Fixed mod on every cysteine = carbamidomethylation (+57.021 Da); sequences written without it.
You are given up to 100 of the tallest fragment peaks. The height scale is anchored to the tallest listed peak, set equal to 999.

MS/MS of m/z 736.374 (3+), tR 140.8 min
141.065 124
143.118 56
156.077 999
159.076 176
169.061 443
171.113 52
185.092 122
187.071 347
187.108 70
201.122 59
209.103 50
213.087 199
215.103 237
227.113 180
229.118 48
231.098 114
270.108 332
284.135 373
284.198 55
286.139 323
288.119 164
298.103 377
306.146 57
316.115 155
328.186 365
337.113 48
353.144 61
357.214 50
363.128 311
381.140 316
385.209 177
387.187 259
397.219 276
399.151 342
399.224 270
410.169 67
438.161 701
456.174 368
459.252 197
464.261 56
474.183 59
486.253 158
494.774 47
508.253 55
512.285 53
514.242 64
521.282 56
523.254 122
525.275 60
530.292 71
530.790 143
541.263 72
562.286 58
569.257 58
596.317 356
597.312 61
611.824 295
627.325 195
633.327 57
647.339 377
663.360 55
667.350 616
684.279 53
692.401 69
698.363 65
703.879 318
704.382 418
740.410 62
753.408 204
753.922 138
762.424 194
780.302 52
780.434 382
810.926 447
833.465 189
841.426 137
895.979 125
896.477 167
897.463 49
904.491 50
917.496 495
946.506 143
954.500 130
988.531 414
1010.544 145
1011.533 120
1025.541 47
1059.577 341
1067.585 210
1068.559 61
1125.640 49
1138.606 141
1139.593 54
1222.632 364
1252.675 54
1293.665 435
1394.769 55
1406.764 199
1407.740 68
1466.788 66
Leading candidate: EGETGIDVIAYAAHIAAQLGAH (99%)
Calculated mass: 2206.1018 Da
Cleavages seen: 20 of 21
Source protein: fructose-bisphosphate aldolase (B9G79_07520, A0A1Z3N7L0)
Location: 180-201
Observed mass: 2206.100 Da
Cleavage: one end was not made by the enzyme
Ion assignments:
internal-GI-CO 143.118
y1 156.077
a2 159.076
b2-H2O 169.061
internal-GI 171.113
b2 187.071
internal-DV-CO 187.108
internal-ID-CO 201.122
y2-H2O 209.103
internal-ET-H2O 213.087
internal-DV 215.103
y2 227.113
internal-ID 229.118
internal-ET 231.098
y3 284.135
internal-VIA 284.198
internal-GID 286.139
a3 288.119
b3-H2O 298.103
internal-AYA 306.146
b3 316.115
internal-IDV 328.186
internal-GIDV 385.209
internal-TGID 387.187
y4 397.219
b4-H2O 399.151
internal-DVIA 399.224
b5-H2O 456.174
y9²⁺ 459.252
b5 474.183
y10-NH3²⁺ 486.253
y10²⁺ 494.774
y5-NH3 508.253
y5 525.275
y11²⁺ 530.292
b6-H2O 569.257
y6 596.317
y12²⁺ 611.824
y13²⁺ 647.339
y7 667.350
b7-H2O 684.279
y14²⁺ 703.879
y14²⁺ M+1 704.382
y15²⁺ 753.408
y8 780.434
y16²⁺ 810.926
y18²⁺ 895.979
y18²⁺ M+1 896.477
y9 917.496
y19²⁺ 946.506
y10 988.531
y11 1059.577
y12 1222.632
y13 1293.665
y14 1406.764

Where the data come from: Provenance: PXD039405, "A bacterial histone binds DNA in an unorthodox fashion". The study tests whether the histone-fold protein Bd0055 is an abundant chromatin component in the predatory bacterium Bdellovibrio bacteriovorus. Label-free proteomics was done on whole cell extracts of attack-phase cells and on sucrose-gradient fractions (soluble top fraction versus nucleoid fraction) to measure protein abundance and nucleoid enrichment. This deposit holds whole cell extract runs and top-fraction runs, each in duplicate. The sample: organism: Bdellovibrio bacteriovorus; material: cells; extract: whole cell extract; method: Q Exactive, HCD, 120 min gradient. Peptides were produced with trypsin as the protease. Fragmentation used: HCD.